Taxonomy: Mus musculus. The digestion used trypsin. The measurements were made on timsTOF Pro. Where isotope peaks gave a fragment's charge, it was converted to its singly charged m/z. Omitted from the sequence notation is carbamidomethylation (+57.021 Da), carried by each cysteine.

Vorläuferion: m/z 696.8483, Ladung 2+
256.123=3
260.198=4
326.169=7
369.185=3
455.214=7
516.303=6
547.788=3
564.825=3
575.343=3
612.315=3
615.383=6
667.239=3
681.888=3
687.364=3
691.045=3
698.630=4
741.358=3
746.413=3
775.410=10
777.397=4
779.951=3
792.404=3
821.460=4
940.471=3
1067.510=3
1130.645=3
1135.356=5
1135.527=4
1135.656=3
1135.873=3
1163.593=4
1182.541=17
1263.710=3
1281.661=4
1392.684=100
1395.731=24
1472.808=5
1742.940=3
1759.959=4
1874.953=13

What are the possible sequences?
{"PIDEYCVQQLK": "almost certain, 99%"}

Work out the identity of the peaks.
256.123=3 ?
260.198=4 y2
326.169=7 b3
369.185=3 ?
455.214=7 b4
516.303=6 ?
547.788=3 ?
564.825=3 ?
575.343=3 ?
612.315=3 ?
615.383=6 y5
667.239=3 ?
681.888=3 ?
687.364=3 ?
691.045=3 ?
698.630=4 ?
741.358=3 ?
746.413=3 ?
775.410=10 y6
777.397=4 ?
779.951=3 ?
792.404=3 ?
821.460=4 ?
940.471=3 ?
1067.510=3 y8
1130.645=3 ?
1135.356=5 ?
1135.527=4 ?
1135.656=3 ?
1135.873=3 ?
1163.593=4 ?
1182.541=17 y9
1263.710=3 ?
1281.661=4 ?
1392.684=100 precursor
1395.731=24 ?
1472.808=5 ?
1742.940=3 ?
1759.959=4 ?
1874.953=13 ?

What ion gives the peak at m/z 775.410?
The ion at m/z 775.410 is y6, corresponding to the last 6 residues (CVQQLK), charge 1+.